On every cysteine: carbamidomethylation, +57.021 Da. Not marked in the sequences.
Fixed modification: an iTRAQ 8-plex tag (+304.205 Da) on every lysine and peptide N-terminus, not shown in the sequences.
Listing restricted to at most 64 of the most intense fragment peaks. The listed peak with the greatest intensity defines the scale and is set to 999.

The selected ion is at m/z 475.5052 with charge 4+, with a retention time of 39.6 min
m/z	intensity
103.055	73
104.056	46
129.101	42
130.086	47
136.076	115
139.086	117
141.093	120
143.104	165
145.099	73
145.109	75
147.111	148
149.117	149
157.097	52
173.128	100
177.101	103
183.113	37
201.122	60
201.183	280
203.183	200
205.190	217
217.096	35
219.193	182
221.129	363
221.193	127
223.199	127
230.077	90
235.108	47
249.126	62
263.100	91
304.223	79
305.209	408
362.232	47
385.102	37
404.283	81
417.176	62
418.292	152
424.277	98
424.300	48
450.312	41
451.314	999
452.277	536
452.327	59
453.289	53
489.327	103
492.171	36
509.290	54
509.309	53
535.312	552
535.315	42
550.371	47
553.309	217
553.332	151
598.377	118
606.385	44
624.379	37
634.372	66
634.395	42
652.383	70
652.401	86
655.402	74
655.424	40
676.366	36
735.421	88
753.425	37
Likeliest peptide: FTVTFDNDGFK
Probability correct: 0.99
Modifications: only the fixed ones | Monoisotopic mass: 1898.0035 Da | Share of listed intensity explained: 34% | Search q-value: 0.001 | Organism: Felis catus | Neutral mass: 1897.992 Da
Annotation:
103.055	73	unassigned
104.056	46	unassigned
129.101	42	unassigned
130.086	47	unassigned
136.076	115	unassigned
139.086	117	unassigned
141.093	120	unassigned
143.104	165	unassigned
145.099	73	unassigned
145.109	75	unassigned
147.111	148	unassigned
149.117	149	unassigned
157.097	52	unassigned
173.128	100	unassigned
177.101	103	unassigned
183.113	37	unassigned
201.122	60	unassigned
201.183	280	unassigned
203.183	200	unassigned
205.190	217	unassigned
217.096	35	unassigned
219.193	182	unassigned
221.129	363	unassigned
221.193	127	unassigned
223.199	127	unassigned
230.077	90	unassigned
235.108	47	unassigned
249.126	62	unassigned
263.100	91	unassigned
304.223	79	unassigned
305.209	408	intact tag
362.232	47	unassigned
385.102	37	unassigned
404.283	81	unassigned
417.176	62	unassigned
418.292	152	unassigned
424.277	98	a1
424.300	48	unassigned
450.312	41	unassigned
451.314	999	y1
452.277	536	b1
452.327	59	unassigned
453.289	53	unassigned
489.327	103	unassigned
492.171	36	internal FDND
509.290	54	unassigned
509.309	53	unassigned
535.312	552	unassigned
535.315	42	b2-18
550.371	47	unassigned
553.309	217	unassigned
553.332	151	b2
598.377	118	y2
606.385	44	unassigned
624.379	37	unassigned
634.372	66	unassigned
634.395	42	b3-18
652.383	70	unassigned
652.401	86	b3
655.402	74	y3
655.424	40	unassigned
676.366	36	unassigned
735.421	88	b4-18
753.425	37	b4

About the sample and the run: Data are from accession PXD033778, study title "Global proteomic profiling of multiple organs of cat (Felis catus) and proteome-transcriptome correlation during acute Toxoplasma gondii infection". Source organism: Felis catus. Sample details: time: 7 days post-infection. Peptides were produced with trypsin as the protease. Measurements were performed with TripleTOF 5600 as the instrument.